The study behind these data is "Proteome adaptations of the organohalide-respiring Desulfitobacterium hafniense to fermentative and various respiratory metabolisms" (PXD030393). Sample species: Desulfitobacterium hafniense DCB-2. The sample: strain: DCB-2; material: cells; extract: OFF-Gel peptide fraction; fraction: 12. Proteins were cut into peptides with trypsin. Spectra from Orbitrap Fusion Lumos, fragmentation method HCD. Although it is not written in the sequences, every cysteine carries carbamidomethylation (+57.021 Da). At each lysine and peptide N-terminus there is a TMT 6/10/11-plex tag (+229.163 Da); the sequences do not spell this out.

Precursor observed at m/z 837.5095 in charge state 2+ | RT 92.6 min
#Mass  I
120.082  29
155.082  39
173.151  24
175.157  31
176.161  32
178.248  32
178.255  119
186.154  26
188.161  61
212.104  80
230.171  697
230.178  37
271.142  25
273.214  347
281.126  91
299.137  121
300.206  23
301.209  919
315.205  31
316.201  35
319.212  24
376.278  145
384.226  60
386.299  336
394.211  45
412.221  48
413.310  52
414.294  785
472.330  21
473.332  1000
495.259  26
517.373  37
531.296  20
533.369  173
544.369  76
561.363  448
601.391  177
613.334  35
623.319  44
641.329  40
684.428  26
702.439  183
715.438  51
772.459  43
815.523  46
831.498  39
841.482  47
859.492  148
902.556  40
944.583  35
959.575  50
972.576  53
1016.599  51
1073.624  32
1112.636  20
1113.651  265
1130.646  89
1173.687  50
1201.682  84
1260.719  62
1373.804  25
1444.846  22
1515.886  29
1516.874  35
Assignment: AIFPGGSITGAPK
Posterior probability: 0.99
Mods: only the fixed ones
Precursor mass error: +7.6 ppm
Backbone bonds with an ion: 12 of 12
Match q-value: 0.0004
Source protein: aminodeoxychorismate synthase (Dhaf_4443, B8FVP6)
Protein's organism: Desulfitobacterium hafniense
Precursor neutral mass: 1673.004 Da
Marked peaks:
imm(F)	120.082
internal PG	155.082
internal PGG	212.104
tag ion	230.171
a1	273.214
internal PGGS	299.137
b1	301.209
y1	376.278
a2	386.299
internal PGGSI	412.221
b2	414.294
y2	473.332
a3	533.369
y3	544.369
b3	561.363
y4	601.391
y5-18	684.428
y5	702.439
b5	715.438
b6	772.459
y6	815.523
a7	831.498
b7-18	841.482
b7	859.492
y7	902.556
a8	944.583
y8	959.575
b8	972.576
y9	1016.599
b9	1073.624
b10-18	1112.636
y10	1113.651
b10	1130.646
a11	1173.687
b11	1201.682
y11	1260.719
y12	1373.804